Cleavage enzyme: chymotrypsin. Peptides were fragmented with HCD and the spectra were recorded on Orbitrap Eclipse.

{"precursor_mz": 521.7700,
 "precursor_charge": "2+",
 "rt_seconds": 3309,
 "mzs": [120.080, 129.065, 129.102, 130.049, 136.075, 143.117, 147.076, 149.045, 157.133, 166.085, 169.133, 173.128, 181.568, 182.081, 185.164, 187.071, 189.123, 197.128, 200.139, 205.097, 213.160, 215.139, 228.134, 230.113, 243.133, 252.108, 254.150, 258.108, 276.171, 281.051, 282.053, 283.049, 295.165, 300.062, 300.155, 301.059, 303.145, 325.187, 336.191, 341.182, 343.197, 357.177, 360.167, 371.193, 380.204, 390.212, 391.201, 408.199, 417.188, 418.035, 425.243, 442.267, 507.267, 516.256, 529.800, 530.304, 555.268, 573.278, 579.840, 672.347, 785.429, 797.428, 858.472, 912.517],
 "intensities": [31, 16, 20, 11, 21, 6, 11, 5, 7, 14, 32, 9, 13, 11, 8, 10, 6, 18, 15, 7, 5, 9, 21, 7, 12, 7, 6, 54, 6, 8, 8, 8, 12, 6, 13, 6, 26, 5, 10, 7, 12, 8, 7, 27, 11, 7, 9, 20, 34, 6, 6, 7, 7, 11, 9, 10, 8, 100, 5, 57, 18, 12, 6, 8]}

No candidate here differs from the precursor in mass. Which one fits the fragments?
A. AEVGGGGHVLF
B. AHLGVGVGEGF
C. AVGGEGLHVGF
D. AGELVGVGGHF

(D)

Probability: 99%
Annotation: 120.080 (imm. F), 129.065 (b2), 166.085 (y1), 185.164 (internal LV-28), 187.071 (internal GE), 213.160 (internal LV), 215.139 (internal EL-28), 230.113 (a3), 243.133 (internal EL), 252.108 (internal GGH), 258.108 (b3), 300.155 (internal GEL), 303.145 (y2), 343.197 (a4), 360.167 (y3), 371.193 (b4), 417.188 (y4), 516.256 (y5), 573.278 (y6), 672.347 (y7), 785.429 (y8)